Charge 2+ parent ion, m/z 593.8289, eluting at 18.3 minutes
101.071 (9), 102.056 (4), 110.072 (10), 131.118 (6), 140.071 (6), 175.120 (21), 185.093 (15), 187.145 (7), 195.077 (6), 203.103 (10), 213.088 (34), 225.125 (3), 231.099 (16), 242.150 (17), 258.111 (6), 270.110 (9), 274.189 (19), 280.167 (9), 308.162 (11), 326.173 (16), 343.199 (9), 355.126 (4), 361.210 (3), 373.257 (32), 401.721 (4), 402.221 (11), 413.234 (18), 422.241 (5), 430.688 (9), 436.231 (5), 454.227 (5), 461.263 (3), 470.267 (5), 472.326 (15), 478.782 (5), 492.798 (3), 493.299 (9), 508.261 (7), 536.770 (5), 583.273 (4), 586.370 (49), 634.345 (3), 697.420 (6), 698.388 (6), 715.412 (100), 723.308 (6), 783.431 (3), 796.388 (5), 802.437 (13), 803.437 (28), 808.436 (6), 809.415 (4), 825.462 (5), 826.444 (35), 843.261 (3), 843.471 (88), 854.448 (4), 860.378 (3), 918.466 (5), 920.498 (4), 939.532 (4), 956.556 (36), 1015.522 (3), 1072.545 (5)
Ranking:
#1 ETLQENVVVR, probability 0.99
Elemental formula: C50H87N15O18
Calculated monoisotopic mass: 1185.6354 Da
Mass error: +6.6 ppm
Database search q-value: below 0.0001
From protein: Chaperone protein HtpG (htpG, Q728G0)
Location: 331-340
Species: Nitratidesulfovibrio vulgaris
Explained peaks: 101.071 imm(Q) | 102.056 a1 | 175.120 y1 | 203.103 a2 | 213.088 b2-18 | 231.099 b2 | 242.150 internal-LQ | 258.111 internal-QE | 274.189 y2 | 326.173 b3-18 | 343.199 internal-TLQ | 373.257 y3 | 413.234 y7-18(2+) | 422.241 y7(2+) | 454.227 b4-18 | 470.267 y8-17(2+) | 472.326 y4 | 478.782 y8(2+) | 583.273 b5-18 | 586.370 y5 | 698.388 y6-17 | 715.412 y6 | 796.388 b7-18 | 825.462 y7-18 | 826.444 y7-17 | 843.471 y7 | 939.532 y8-17 | 956.556 y8

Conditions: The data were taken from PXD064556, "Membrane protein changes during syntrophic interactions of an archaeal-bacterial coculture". The study covers Nitratidesulfovibrio vulgaris str. Hildenborough and Methanococcus maripaludis S2. Recorded for this sample: material: whole cells; medium: CCMA medium, anaerobic, 37 °C; time: stationary phase. enzyme=trypsin. Acquisition details: instrument Orbitrap Exploris 480, fragmentation HCD.